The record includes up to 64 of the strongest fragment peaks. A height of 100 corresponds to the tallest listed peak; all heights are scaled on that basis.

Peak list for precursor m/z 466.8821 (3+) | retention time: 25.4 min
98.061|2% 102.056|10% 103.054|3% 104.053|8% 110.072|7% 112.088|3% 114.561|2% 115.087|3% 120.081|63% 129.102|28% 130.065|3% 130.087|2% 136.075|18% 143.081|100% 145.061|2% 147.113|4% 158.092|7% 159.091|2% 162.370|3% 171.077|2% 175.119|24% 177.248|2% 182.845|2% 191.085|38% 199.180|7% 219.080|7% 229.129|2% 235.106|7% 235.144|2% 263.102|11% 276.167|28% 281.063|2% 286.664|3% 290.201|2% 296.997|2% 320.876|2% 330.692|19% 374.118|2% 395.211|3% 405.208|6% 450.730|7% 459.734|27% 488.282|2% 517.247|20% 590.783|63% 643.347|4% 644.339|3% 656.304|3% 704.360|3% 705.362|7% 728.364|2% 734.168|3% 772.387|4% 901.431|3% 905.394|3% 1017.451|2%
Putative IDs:
* SMFDEEVRETR	near certain
Modified residues: none; Theoretical neutral mass: 1397.6245 Da; Mass error: -0.0 ppm; Explained intensity: 61%; Backbone bonds with an ion: 9 of 10; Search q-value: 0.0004; Neutral mass: 1397.624 Da; Stretches of unproven order: V7-R8
Explained peaks:
- F immonium, 120.081
- y9^2, 590.783
- a2, 191.085
- y2, 276.167
- y7^2, 459.734
- y1, 175.119
- y8^2, 517.247
- y5^2, 330.692
- FD internal, 263.102
- E immonium, 102.056
- M immonium, 104.053
- b2, 219.080
- y1-NH3, 158.092
- FD-CO internal, 235.106
- y7-H2O^2, 450.730
- y3, 405.208
- y5-NH3, 643.347
- y6-NH3, 772.387
- y6^2, 395.211
- R-NH3 immonium, 112.088
- y7-NH3, 901.431
- y10^2, 656.304
- DEE internal, 374.118

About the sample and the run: Species of origin: Salmo salar. Recorded for this sample: material: skin mucus; time: 7 weeks of feeding. Proteolysis: trypsin. Mass spectrometer Q Exactive, fragmentation HCD.